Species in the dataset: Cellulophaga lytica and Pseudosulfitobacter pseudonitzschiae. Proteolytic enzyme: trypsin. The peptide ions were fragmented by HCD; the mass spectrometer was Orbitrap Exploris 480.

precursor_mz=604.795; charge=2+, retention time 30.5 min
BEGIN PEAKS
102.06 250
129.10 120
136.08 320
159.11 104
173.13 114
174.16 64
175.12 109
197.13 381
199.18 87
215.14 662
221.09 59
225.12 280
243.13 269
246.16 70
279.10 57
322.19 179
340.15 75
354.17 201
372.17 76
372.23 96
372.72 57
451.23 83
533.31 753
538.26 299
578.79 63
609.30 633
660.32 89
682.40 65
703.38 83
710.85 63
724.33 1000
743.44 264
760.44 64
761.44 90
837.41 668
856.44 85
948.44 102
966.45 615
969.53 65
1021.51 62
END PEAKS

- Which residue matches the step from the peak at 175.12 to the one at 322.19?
  A residue mass of 147.07, that of phenylalanine (F), matches the observed gap of 147.07.

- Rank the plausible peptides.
  ELELDASEFR
Confidence: firm

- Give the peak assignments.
  m/z 102.06: a1
m/z 175.12: y1
m/z 215.14: a2
m/z 225.12: b2-H2O
m/z 243.13: b2
m/z 322.19: y2
m/z 354.17: b3-H2O
m/z 451.23: y3
m/z 538.26: y4
m/z 609.30: y5
m/z 724.33: y6
m/z 837.41: y7
m/z 948.44: y8-H2O
m/z 966.45: y8

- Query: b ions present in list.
  b2.

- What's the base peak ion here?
  Ion y6 is the peak at m/z 724.33: the last 6 residues (DASEFR), charge 1+.

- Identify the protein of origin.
  TIGR02453 family protein (Celly_2943, F0RC96, Cellulophaga lytica), residues 126 to 135.